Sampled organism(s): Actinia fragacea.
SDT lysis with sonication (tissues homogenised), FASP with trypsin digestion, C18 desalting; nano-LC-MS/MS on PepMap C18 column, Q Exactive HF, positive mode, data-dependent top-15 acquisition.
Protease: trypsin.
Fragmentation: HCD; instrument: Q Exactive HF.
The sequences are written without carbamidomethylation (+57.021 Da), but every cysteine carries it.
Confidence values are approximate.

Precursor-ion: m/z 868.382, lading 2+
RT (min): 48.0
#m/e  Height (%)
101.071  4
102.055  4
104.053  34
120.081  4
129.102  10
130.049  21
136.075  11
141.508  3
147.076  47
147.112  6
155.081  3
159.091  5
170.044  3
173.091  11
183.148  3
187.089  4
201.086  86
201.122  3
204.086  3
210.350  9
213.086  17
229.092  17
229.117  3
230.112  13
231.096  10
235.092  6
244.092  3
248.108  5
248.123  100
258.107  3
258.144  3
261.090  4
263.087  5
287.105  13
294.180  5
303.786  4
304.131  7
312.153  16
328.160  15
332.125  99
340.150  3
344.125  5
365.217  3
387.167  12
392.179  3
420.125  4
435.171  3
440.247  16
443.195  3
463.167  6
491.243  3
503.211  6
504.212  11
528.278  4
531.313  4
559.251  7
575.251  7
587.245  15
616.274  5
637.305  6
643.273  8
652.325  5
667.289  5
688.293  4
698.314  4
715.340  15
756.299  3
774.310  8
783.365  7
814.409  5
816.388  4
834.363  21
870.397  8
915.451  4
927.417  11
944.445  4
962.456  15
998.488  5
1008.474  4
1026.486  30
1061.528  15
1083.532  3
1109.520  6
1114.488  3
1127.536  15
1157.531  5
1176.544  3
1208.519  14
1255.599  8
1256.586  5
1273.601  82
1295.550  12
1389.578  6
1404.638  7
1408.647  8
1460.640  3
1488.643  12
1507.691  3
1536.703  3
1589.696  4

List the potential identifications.
AEMMPDVKPDMSGVTQ
Chance of being right: 99%

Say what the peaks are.
y2: 248.123
b3: 332.125
b2: 201.086
y12: 1273.601
y1: 147.076
M immonium: 104.053
y8: 834.363
y1-NH3: 130.049
int(PD): 213.086
int(PDV): 312.153
int(PDVK): 440.247
int(PDMSGV): 587.245
y10: 1061.528
y9: 962.456
y2-H2O: 230.112
b14: 1488.643
a2: 173.091
y2-NH3: 231.096
b7: 774.310
y12-H2O: 1255.599
a3: 304.131
y13: 1404.638
b13: 1389.578
b4: 463.167
y12++: 637.305
int(MM-CO): 235.092
int(PDVKPD): 652.325
y12-NH3: 1256.586
int(MM): 263.087
int(MPD): 344.125
Q immonium: 101.071
E immonium: 102.055
b15: 1589.696
int(EM): 261.090
y9-H2O: 944.445
int(VT): 201.122
b10: 1114.488
a4: 435.171
b8-NH3++: 443.195
y11: 1176.544
y5: 491.243
a14: 1460.640
int(GVT): 258.144
b7-H2O: 756.299

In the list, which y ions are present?
y1, y2, y5, y8, y9, y10, y11, y12 and y13.

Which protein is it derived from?
Microtubule-associated protein futsch-like (LOC116298974, A0A6P8ICI1, Actinia tenebrosa), residues 115 to 130.

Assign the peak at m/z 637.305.
m/z 637.305 is y12++: the last 12 residues (PDVKPDMSGVTQ), charge 2+.